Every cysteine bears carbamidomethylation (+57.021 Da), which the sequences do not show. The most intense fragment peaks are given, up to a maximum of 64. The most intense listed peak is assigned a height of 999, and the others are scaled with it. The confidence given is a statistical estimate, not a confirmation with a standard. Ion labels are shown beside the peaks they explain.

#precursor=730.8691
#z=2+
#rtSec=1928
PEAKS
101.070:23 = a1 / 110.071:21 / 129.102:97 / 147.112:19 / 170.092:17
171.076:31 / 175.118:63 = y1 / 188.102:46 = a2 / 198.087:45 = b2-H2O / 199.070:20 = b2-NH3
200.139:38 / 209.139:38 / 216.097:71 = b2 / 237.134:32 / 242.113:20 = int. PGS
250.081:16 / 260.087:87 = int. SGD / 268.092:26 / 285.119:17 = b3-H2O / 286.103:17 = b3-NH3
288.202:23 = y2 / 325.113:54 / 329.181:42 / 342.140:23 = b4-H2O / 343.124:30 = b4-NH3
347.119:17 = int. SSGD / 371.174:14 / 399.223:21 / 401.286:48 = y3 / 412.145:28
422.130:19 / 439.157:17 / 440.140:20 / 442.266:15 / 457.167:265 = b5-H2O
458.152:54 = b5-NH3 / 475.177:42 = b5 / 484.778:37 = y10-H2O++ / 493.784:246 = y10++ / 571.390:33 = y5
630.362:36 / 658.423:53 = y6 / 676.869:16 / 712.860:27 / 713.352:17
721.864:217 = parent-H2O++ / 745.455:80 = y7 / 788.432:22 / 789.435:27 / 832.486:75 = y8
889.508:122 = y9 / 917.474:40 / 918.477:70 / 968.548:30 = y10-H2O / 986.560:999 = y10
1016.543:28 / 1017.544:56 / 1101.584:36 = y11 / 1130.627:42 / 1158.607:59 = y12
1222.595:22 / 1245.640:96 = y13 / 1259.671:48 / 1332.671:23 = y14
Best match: QSSGDPGSSSGILIR 99%
Monoisotopic mass: 1459.7267 Da; Error: -2.1 ppm; Matched intensity: 75%; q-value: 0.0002; Observed mass: 1459.724 Da

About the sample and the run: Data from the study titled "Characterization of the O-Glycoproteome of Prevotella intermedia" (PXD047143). Species: Prevotella intermedia ATCC 25611 = DSM 20706. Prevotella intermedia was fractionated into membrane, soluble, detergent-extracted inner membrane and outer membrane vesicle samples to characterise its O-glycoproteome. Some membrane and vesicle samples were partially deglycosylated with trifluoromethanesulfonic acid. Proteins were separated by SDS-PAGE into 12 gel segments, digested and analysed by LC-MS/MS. Sample conditions: strain: ATCC 25611. Proteins were subjected to digestion with trypsin. The data come from Orbitrap Fusion Lumos.